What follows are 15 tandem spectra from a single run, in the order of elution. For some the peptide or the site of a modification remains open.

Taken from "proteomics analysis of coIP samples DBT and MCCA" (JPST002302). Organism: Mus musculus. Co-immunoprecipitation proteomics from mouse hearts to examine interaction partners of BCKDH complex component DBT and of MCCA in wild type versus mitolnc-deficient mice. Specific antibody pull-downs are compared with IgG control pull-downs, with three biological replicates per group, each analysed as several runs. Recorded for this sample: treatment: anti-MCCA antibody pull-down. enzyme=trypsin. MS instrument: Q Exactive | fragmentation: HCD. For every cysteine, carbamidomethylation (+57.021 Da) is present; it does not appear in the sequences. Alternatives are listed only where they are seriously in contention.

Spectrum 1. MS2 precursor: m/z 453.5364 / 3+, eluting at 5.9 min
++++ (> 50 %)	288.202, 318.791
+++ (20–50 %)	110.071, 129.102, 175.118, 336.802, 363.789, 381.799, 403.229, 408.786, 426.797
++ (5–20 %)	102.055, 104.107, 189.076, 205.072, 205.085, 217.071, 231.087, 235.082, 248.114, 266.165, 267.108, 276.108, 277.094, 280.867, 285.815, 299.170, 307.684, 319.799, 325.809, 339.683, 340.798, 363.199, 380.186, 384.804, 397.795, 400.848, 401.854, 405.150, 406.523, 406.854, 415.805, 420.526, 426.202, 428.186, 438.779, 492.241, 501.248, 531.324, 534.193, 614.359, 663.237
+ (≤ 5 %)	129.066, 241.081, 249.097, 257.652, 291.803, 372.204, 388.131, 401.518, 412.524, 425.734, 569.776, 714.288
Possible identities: {"[Acetyl]-NHEEEM[Oxidation]KDLR": "85%", "something else": "15%"}
Calculated mass: 1357.5932 Da | Share of listed intensity explained: 33% | Bond coverage: 6 of 9 | Protein match: Keratin, type I cytoskeletal 10 (KRT10, P13645) | Position in protein: 286-295 | Protein's organism: Homo sapiens | Neutral mass: 1357.587 Da | Order not shown by the fragments: H2-E5
Explained peaks:
| m/z | ion |
|---|---|
| 288.20 | y2 |
| 403.23 | y3 |
| 110.07 | immonium H |
| 175.12 | y1 |
| 307.68 | y5-CH4SO(2+) |
| 531.32 | y4 |
| 276.11 | b2-H2O |
| 102.06 | immonium E |
| 614.36 | y5-CH4SO |
| 339.68 | y5(2+) |
| 277.09 | b2-NH3 |
| 663.24 | b5-H2O |
| 405.15 | b3-H2O |
| 401.85 | y9(3+) iso1 |
| 534.19 | b4-H2O |
| 266.17 | y4(2+) |
| 401.52 | y9(3+) |
| 257.65 | y4-NH3(2+) |
| 388.13 | EEE internal |
| 129.07 | a1 |

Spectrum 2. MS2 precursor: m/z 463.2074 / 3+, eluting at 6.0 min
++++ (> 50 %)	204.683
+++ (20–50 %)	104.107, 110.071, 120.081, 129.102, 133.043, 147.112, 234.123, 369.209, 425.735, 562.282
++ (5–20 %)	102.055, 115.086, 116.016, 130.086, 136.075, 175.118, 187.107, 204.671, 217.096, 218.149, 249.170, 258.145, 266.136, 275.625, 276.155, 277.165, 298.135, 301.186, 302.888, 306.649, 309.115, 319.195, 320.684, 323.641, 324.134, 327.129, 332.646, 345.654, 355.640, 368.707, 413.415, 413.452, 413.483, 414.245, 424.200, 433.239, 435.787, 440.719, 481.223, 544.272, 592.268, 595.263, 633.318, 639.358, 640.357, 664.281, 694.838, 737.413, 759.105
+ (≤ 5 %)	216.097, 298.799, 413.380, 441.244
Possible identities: {"[Delta:H(2)C(2)]-IHM[Oxidation]GNCAENTAK": "90%"}
Calculated mass: 1386.6020 Da | Share of listed intensity explained: 33% | Bond coverage: 10 of 11 | Protein match: Acetyl-CoA acetyltransferase, mitochondrial (Acat1, Q8QZT1) | Position in protein: 188-199 | Protein's organism: Mus musculus | Neutral mass: 1386.600 Da | Order not shown by the fragments: I1-H2
Explained peaks:
| m/z | ion |
|---|---|
| 129.10 | y1-H2O |
| 110.07 | immonium H |
| 147.11 | y1 |
| 133.04 | immonium C(cam) |
| 562.28 | y5 |
| 277.17 | b2 |
| 298.14 | b5(2+) |
| 249.17 | a2 |
| 130.09 | y1-NH3 |
| 218.15 | y2 |
| 433.24 | y4 |
| 102.06 | immonium E |
| 544.27 | y5-H2O |
| 595.26 | b5 |
| 633.32 | y6 |
| 301.19 | y3-H2O |
| 481.22 | b4 |
| 319.20 | y3 |
| 424.20 | b3 |

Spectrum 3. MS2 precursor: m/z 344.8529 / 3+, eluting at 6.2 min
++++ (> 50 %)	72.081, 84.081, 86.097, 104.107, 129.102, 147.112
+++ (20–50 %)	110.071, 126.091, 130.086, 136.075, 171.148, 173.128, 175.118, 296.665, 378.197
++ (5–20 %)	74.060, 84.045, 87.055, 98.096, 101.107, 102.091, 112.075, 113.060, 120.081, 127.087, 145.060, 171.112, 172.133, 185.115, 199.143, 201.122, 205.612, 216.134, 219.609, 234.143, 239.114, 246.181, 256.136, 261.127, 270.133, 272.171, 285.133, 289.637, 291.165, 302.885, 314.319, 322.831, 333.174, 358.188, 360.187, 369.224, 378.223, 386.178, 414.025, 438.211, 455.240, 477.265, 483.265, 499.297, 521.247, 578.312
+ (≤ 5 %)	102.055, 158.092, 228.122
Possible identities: {"[Acetyl]-KFHTVSGSK": "85%", "something else": "15%"}
Calculated mass: 1031.5400 Da | Share of listed intensity explained: 53% | Bond coverage: 8 of 8 | Protein match: Heterogeneous nuclear ribonucleoprotein A/B (Hnrnpab, Q99020) | Position in protein: 220-228 | Protein's organism: Mus musculus | Neutral mass: 1031.537 Da | Order not shown by the fragments: none
Explained peaks:
| m/z | ion |
|---|---|
| 84.08 | immonium K-NH3 |
| 147.11 | y1 |
| 72.08 | immonium V |
| 129.10 | y1-H2O |
| 110.07 | immonium H |
| 378.20 | y4 |
| 130.09 | y1-NH3 |
| 74.06 | y1(2+) |
| 234.14 | y2 |
| 438.21 | b3-NH3 |
| 291.17 | y3 |
| 120.08 | immonium F |
| 477.27 | y5 |
| 171.11 | b1 |
| 216.13 | y2-H2O |
| 578.31 | y6 |
| 219.61 | b3-NH3(2+) |
| 360.19 | y4-H2O |
| 455.24 | b3 |
| 270.13 | b4-NH3(2+) |
| 101.11 | immonium K |
| 386.18 | FHT internal |
| 358.19 | y7(2+) |
| 228.12 | b3(2+) |

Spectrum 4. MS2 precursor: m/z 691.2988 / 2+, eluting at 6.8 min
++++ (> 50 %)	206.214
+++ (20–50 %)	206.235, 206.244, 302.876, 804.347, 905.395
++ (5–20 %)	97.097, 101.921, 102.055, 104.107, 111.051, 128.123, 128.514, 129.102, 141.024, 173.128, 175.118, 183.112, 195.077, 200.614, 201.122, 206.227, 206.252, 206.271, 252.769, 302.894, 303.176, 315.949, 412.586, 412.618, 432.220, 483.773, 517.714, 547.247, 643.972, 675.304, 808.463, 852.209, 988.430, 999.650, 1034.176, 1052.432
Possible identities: {"LSEM[Oxidation]TEQDQ[Deamidated]QR": "85%", "LSEM[Oxidation]TEQDQQ[Deamidated]R": "10%"}
The doubt is over which residue is modified.
Calculated mass: 1380.5827 Da | Share of listed intensity explained: 36% | Bond coverage: 9 of 10 | Protein match: Creatine kinase S-type, mitochondrial (Ckmt2, Q6P8J7) | Position in protein: 210-220 | Protein's organism: Mus musculus | Neutral mass: 1380.583 Da | Order not shown by the fragments: L1-S2
Explained peaks, taking the likeliest candidate:
| m/z | ion |
|---|---|
| 905.40 | y7 |
| 804.35 | y6 |
| 675.30 | y5 |
| 547.25 | y4 |
| 175.12 | y1 |
| 988.43 | y8-CH4SO |
| 201.12 | b2 |
| 183.11 | b2-H2O |
| 303.18 | y2 |
| 432.22 | y3 |
| 1052.43 | y8 |
| 517.71 | y8-H2O(2+) |
| 102.06 | immonium E |
| 173.13 | a2 |

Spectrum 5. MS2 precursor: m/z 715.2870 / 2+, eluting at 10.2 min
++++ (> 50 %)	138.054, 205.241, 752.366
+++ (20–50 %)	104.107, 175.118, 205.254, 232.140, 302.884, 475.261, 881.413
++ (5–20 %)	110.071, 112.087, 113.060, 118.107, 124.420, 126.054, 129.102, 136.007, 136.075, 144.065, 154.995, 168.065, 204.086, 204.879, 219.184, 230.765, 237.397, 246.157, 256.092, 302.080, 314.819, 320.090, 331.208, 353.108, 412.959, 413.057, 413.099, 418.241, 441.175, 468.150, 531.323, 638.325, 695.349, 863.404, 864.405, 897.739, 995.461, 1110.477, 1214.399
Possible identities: {"DGM[Oxidation]DNQ[Deamidated]GGYGSVGR": "95%"}
Calculated mass: 1428.5576 Da | Share of listed intensity explained: 42% | Bond coverage: 10 of 13 | Protein match: Heterogeneous nuclear ribonucleoprotein H3 (Hnrnph3, D3Z3N4) | Position in protein: 288-301 | Protein's organism: Mus musculus | Neutral mass: 1428.559 Da | Order not shown by the fragments: D1-M3, D4-N5
Explained peaks:
| m/z | ion |
|---|---|
| 752.37 | y8 |
| 475.26 | y5 |
| 881.41 | y9 |
| 232.14 | y2 |
| 175.12 | y1 |
| 695.35 | y7 |
| 1110.48 | y11 |
| 331.21 | y3 |
| 638.33 | y6 |
| 136.08 | immonium Y |
| 320.09 | b3 |
| 256.09 | b3-CH4SO |
| 302.08 | b3-H2O |
| 864.41 | y9-H2O iso1 |
| 863.40 | y9-H2O |
| 418.24 | y4 |
| 112.09 | immonium R-NH3 |

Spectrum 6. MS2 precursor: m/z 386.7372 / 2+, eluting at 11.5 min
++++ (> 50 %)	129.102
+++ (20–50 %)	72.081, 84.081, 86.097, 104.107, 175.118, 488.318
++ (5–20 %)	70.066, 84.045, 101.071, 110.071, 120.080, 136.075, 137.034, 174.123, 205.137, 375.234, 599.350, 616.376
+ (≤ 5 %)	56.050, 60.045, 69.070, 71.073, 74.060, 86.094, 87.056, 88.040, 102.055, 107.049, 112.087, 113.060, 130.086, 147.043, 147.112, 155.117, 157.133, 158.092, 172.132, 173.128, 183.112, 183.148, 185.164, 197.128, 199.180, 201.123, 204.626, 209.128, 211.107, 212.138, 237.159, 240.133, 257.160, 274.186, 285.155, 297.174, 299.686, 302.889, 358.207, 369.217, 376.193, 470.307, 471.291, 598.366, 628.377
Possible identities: unassigned
Neutral mass: 771.460 Da

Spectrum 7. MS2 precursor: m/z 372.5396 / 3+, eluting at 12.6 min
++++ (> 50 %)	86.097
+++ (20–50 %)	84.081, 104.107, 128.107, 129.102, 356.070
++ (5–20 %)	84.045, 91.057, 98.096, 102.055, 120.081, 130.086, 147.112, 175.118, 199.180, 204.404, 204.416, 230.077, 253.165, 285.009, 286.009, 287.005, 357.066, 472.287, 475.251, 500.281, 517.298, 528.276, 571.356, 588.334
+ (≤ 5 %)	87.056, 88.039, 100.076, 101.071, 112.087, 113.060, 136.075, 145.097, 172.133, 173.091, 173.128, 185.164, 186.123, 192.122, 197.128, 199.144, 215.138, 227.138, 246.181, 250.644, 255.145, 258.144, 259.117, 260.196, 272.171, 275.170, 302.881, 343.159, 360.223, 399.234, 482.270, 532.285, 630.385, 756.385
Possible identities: {"[Acetyl]-LRSEIDNVK": "75%", "something else": "25%"}
Neutral mass: 1114.597 Da
Explained peaks:
| m/z | ion |
|---|---|
| 86.10 | immonium L/I |
| 128.11 | a1 |
| 129.10 | y1-H2O |
| 84.08 | immonium K-NH3 |
| 147.11 | y1 |
| 528.28 | b4 |
| 475.25 | y4 |
| 130.09 | y1-NH3 |
| 500.28 | a4 |
| 588.33 | y5 |
| 84.05 | immonium E-H2O |
| 102.06 | immonium E |
| 360.22 | y3 |
| 246.18 | y2 |
| 88.04 | immonium D |
| 87.06 | immonium N |
| 399.23 | b3 |
| 343.16 | IDN internal |
| 756.39 | b6 |
| 112.09 | immonium R-NH3 |

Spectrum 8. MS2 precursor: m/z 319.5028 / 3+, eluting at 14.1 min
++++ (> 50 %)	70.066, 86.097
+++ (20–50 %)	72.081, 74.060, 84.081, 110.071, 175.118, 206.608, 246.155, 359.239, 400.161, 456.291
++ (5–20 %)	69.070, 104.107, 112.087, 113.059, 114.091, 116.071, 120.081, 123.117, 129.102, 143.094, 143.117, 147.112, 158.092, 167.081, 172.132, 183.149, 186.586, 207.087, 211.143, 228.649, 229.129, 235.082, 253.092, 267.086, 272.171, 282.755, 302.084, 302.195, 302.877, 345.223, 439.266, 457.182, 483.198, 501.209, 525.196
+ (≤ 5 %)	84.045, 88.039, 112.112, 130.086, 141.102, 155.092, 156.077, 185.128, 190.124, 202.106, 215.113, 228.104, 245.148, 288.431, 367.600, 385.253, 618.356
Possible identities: {"HN[Deamidated]FTPLAR": "99%"}
Calculated mass: 955.4876 Da | Share of listed intensity explained: 62% | Bond coverage: 6 of 7 | Protein match: 3-ketoacyl-CoA thiolase, mitochondrial (Acaa2, Q8BWT1) | Position in protein: 271-278 | Protein's organism: Mus musculus | Neutral mass: 955.487 Da | Order not shown by the fragments: H1-N2
Explained peaks:
| m/z | ion |
|---|---|
| 70.07 | immonium P |
| 86.10 | immonium L/I |
| 74.06 | immonium T |
| 175.12 | y1 |
| 110.07 | immonium H |
| 359.24 | y3 |
| 246.16 | y2 |
| 456.29 | y4 |
| 400.16 | b3 |
| 120.08 | immonium F |
| 253.09 | b2 |
| 228.65 | y4(2+) |
| 183.15 | PL-CO internal |
| 158.09 | y1-NH3 |
| 483.20 | b4-H2O |
| 501.21 | b4 |
| 229.13 | y2-NH3 |
| 235.08 | b2-H2O |
| 112.09 | immonium R-NH3 |
| 439.27 | y4-NH3 |
| 211.14 | PL internal |
| 185.13 | LA internal |

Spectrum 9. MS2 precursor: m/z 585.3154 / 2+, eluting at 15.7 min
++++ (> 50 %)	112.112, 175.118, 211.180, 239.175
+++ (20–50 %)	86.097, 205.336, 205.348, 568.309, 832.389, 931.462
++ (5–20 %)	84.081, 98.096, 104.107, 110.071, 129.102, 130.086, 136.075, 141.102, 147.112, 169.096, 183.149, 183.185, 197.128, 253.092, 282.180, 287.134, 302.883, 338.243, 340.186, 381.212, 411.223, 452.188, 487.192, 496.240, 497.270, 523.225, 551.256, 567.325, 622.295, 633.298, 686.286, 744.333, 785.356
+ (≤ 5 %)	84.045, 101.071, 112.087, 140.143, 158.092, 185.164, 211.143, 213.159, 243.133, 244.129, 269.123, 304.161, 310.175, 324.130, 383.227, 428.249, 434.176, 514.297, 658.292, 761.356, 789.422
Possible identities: {"[Delta:H(2)C(2)]-VLVAQHDAYK": "80%", "something else": "20%"}
Neutral mass: 1168.616 Da
Explained peaks:
| m/z | ion |
|---|---|
| 211.18 | a2 |
| 239.18 | b2 |
| 86.10 | immonium L/I |
| 931.46 | y8 |
| 832.39 | y7 |
| 147.11 | y1 |
| 129.10 | y1-H2O |
| 633.30 | y5 |
| 84.08 | immonium K-NH3 |
| 98.10 | a1 |
| 110.07 | immonium H |
| 136.08 | immonium Y |
| 130.09 | y1-NH3 |
| 452.19 | AQHD internal |
| 253.09 | HD internal |
| 381.21 | y3 |
| 338.24 | b3 |
| 496.24 | y4 |
| 487.19 | HDAY internal |
| 744.33 | y6-NH3 |
| 84.05 | immonium Q-NH3 |
| 101.07 | immonium Q |
| 310.18 | y2 |
| 213.16 | LV internal |
| 761.36 | y6 |
| 185.16 | LV-CO internal |
| 324.13 | HDA internal |
| 789.42 | b7 |

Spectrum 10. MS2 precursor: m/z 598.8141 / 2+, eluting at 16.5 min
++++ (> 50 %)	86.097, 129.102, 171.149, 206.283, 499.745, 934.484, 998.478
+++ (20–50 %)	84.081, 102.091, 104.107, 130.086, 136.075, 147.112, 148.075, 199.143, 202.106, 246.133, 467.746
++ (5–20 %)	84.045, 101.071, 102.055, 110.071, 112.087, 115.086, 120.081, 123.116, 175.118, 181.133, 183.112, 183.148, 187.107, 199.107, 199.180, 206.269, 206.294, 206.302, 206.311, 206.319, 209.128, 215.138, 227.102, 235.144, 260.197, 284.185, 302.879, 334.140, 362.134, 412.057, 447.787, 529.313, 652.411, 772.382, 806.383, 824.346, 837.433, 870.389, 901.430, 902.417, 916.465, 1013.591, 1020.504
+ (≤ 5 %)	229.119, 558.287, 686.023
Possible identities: {"VVPEM[Oxidation]TEILK with a sodium ion in place of a proton (+21.982 Da); the site is not settled": "90%"}
Protein match: Electron transfer flavoprotein subunit alpha, mitochondrial (Etfa, Q99LC5) | Position in protein: 322-331 | Protein's organism: Mus musculus | Neutral mass: 1195.614 Da
Explained peaks:
| m/z | ion |
|---|---|
| 86.10 | immonium L/I |
| 171.15 | a2 |
| 499.75 | y8(2+) |
| 934.48 | y8-CH4SO |
| 129.10 | y1-H2O |
| 998.48 | y8 |
| 84.08 | immonium K-NH3 |
| 467.75 | y8-CH4SO(2+) |
| 147.11 | y1 |
| 130.09 | y1-NH3 |
| 199.14 | b2 |
| 84.05 | immonium E-H2O |
| 260.20 | y2 |
| 901.43 | y7 |
| 824.35 | b7 |
| 772.38 | y6 |
| 837.43 | y7-CH4SO |
| 181.13 | b2-H2O |
| 102.06 | immonium E |

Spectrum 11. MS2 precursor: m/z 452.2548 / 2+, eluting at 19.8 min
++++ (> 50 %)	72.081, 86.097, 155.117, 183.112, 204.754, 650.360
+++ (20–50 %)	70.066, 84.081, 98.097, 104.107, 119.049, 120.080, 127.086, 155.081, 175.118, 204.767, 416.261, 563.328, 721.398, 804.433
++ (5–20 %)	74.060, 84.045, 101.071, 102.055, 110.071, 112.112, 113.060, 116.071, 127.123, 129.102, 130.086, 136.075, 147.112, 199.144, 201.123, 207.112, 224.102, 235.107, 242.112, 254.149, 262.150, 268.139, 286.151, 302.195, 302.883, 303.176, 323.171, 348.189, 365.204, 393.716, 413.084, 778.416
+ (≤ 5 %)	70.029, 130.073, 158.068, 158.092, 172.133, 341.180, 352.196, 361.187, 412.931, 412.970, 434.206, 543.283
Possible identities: {"[Delta:H(2)C(2)]-VGASFLQR": "85%", "something else": "15%"}
Calculated mass: 902.4974 Da | Share of listed intensity explained: 56% | Bond coverage: 7 of 7 | Protein match: Aspartate aminotransferase, mitochondrial (Got2, P05202) | Position in protein: 140-147 | Protein's organism: Mus musculus | Neutral mass: 902.495 Da | Order not shown by the fragments: none
Explained peaks:
| m/z | ion |
|---|---|
| 86.10 | immonium L/I |
| 183.11 | b2 |
| 72.08 | immonium V |
| 650.36 | y5 |
| 155.12 | a2 |
| 175.12 | y1 |
| 120.08 | immonium F |
| 721.40 | y6 |
| 563.33 | y4 |
| 98.10 | a1 |
| 416.26 | y3 |
| 254.15 | b3 |
| 84.05 | immonium Q-NH3 |
| 303.18 | y2 |
| 323.17 | b4-H2O |
| 207.11 | SF-CO internal |
| 778.42 | y7 |
| 286.15 | y2-NH3 |
| 235.11 | SF internal |
| 101.07 | immonium Q |
| 348.19 | SFL internal |
| 341.18 | b4 |
| 158.09 | y1-NH3 |
| 352.20 | y6-H2O(2+) |

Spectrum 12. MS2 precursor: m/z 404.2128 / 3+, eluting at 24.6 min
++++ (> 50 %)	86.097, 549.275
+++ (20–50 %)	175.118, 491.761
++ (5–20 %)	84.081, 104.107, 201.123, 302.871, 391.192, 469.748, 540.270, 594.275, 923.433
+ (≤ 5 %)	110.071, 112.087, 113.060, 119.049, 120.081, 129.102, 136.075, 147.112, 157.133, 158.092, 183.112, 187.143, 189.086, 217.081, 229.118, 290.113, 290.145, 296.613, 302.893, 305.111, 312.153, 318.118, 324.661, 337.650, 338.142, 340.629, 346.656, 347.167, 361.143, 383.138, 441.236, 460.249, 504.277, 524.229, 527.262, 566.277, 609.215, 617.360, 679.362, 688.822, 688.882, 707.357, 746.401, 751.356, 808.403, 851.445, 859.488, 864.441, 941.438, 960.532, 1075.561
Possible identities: {"IDTIEIITDR + a sodium ion in place of a proton (+21.982 Da) (site open)": "90%"}
Protein match: Heterogeneous nuclear ribonucleoproteins A2/B1 (Hnrnpa2b1, O88569) | Position in protein: 138-147 | Protein's organism: Mus musculus | Neutral mass: 1209.617 Da
Explained peaks:
| m/z | ion |
|---|---|
| 86.10 | immonium L/I |
| 549.28 | y9(2+) |
| 175.12 | y1 |
| 491.76 | y8(2+) |
| 391.19 | y3 |
| 201.12 | a2 |
| 540.27 | y9-H2O(2+) |
| 594.28 | b5 |
| 112.09 | immonium R-NH3 |
| 504.28 | y4 |
| 229.12 | b2 |
| 617.36 | y5 |
| 290.15 | y2 |
| 679.36 | a6 |
| 751.36 | y6-NH3 |
| 707.36 | b6 |
| 312.15 | b3-H2O |
| 864.44 | y7-NH3 |
| 158.09 | y1-NH3 |
| 566.28 | a5 |
| 189.09 | DT-CO internal |
| 441.24 | y7(2+) |
| 217.08 | DT internal |

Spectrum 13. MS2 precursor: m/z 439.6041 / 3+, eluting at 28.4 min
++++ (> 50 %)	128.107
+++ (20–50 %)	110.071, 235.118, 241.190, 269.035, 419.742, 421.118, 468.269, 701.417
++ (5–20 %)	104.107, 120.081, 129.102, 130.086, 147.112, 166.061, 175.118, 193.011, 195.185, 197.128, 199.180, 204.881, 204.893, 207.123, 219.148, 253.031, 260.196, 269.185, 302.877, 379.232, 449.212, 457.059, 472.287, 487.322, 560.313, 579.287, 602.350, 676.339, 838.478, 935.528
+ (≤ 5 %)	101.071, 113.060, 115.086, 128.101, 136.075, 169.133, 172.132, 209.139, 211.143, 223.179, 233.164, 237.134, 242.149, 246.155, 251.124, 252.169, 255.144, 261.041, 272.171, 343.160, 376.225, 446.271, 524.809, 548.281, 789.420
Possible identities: {"[Acetyl]-LILPHVDVQLK": "85%", "something else": "15%"}
Calculated mass: 1315.7864 Da | Share of listed intensity explained: 59% | Bond coverage: 8 of 10 | Protein match: Isocitrate dehydrogenase [NADP], mitochondrial (Idh2, P54071) | Position in protein: 70-80 | Protein's organism: Mus musculus | Neutral mass: 1315.790 Da | Order not shown by the fragments: L1-I2, V8-Q9
Explained peaks:
| m/z | ion |
|---|---|
| 128.11 | a1 |
| 419.74 | y7(2+) |
| 468.27 | y8(2+) |
| 110.07 | immonium H |
| 241.19 | a2 |
| 235.12 | PH internal |
| 701.42 | y6 |
| 147.11 | y1 |
| 129.10 | y1-H2O |
| 602.35 | y5 |
| 130.09 | y1-NH3 |
| 207.12 | PH-CO internal |
| 449.21 | PHVD internal |
| 269.19 | b2 |
| 838.48 | y7 |
| 487.32 | y4 |
| 935.53 | y8 |
| 260.20 | y2 |
| 676.34 | PHVDVQ internal |
| 237.13 | HV internal |
| 343.16 | DVQ internal |
| 101.07 | immonium Q |
| 524.81 | y9(2+) |
| 548.28 | PHVDV internal |
| 209.14 | HV-CO internal |
| 242.15 | QL internal |
| 211.14 | LP internal |

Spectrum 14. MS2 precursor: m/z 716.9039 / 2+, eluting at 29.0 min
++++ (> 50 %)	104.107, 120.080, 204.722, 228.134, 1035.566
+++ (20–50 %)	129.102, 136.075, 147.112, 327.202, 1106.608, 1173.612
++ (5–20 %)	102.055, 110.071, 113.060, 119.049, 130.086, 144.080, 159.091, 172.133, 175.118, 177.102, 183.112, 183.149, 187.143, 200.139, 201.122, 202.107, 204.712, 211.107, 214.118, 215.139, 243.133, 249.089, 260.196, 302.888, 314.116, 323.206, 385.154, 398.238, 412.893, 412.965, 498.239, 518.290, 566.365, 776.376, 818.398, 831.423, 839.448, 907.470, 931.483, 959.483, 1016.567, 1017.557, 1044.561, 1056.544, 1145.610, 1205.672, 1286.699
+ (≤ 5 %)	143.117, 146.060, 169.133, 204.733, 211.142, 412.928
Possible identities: {"LNVAPVSDIIEIK plus a sodium ion in place of a proton (+21.982 Da), site not determined": "90%"}
Protein match: Electron transfer flavoprotein subunit alpha, mitochondrial (Etfa, Q99LC5) | Position in protein: 127-139 | Protein's organism: Mus musculus | Neutral mass: 1431.793 Da
Explained peaks:
| m/z | ion |
|---|---|
| 228.13 | b2 |
| 1035.57 | y9 |
| 1173.61 | b11 |
| 147.11 | y1 |
| 327.20 | b3 |
| 1106.61 | y10 |
| 129.10 | y1-H2O |
| 260.20 | y2 |
| 130.09 | y1-NH3 |
| 818.40 | b8 |
| 1145.61 | a11 |
| 1286.70 | b12 |
| 102.06 | immonium E |
| 518.29 | y9(2+) |
| 1205.67 | y11 |
| 1016.57 | a10 |
| 931.48 | b9 |
| 211.11 | b2-NH3 |
| 200.14 | a2 |
| 1017.56 | y9-H2O |
| 839.45 | y7 |
| 398.24 | b4 |
| 1044.56 | b10 |

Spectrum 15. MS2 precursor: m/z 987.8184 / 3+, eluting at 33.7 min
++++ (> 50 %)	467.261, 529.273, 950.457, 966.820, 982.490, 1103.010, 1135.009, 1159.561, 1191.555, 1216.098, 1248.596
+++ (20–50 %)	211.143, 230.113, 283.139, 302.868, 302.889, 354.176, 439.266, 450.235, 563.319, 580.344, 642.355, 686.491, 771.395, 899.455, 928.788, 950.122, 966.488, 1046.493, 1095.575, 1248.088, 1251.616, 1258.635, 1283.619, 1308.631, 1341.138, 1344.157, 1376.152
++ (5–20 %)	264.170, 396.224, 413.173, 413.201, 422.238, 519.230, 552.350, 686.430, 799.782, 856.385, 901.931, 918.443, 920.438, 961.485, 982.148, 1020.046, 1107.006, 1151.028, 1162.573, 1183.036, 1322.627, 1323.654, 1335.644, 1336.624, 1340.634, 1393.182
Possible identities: unassigned
Neutral mass: 2960.433 Da